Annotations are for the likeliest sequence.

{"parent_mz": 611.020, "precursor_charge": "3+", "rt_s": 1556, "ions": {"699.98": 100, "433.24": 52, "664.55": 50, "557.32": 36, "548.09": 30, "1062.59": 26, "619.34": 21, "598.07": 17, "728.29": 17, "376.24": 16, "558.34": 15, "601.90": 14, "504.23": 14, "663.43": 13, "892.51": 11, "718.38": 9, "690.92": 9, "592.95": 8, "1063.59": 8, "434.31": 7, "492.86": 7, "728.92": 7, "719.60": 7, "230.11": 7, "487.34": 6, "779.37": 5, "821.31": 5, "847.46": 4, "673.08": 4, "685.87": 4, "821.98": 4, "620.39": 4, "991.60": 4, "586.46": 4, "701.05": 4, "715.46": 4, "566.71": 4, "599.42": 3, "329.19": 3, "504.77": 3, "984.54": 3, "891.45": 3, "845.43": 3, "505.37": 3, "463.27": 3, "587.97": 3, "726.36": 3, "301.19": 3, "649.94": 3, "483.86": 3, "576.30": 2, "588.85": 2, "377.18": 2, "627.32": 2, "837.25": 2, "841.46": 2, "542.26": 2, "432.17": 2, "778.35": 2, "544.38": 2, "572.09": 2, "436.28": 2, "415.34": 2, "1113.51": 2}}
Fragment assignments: [(376.24, "y_1 +K(tmt)"), (433.24, "y_2 +G"), (504.23, "y_3 +A"), (619.34, "y_4 +D"), (718.38, "y_5 +V"), (847.46, "y_6 +E"), (673.08, "y_10(2+)"), (984.54, "b_6"), (492.86, "b_6(2+)"), (1113.51, "b_7 +E"), (557.32, "b_7(2+)"), (664.55, "b_9(2+) +VD"), (699.98, "b_10(2+) +A"), (728.29, "b_11(2+) +G"), (415.34, "y_2-H2O"), (598.07, "b_8-H2O(2+)"), (690.92, "b_10-H2O(2+)"), (377.18, "y_1 isotope"), (434.31, "y_2 isotope"), (620.39, "y_4 isotope")]
Suggested sequence: EK(tmt)PTWLEVDAGK(tmt)
Reliability: almost certain, 98%
Runners-up: -
PTMs: a TMT 6/10/11-plex tag on K2 and a TMT 6/10/11-plex tag on K12; Protein match: Small ribosomal subunit protein uS4 (rpsD, P0A7W0); Species: Escherichia coli; Observed mass: 1830.038 Da; Order not fixed by the main ion series: E1-K2, P3-L6

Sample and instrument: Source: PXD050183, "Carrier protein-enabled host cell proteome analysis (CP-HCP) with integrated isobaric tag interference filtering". Taxon: Escherichia coli. Protease for the digest: trypsin. Acquisition: CID on Orbitrap Fusion. Fragment masses are of low resolution, good to about 0.5 m/z.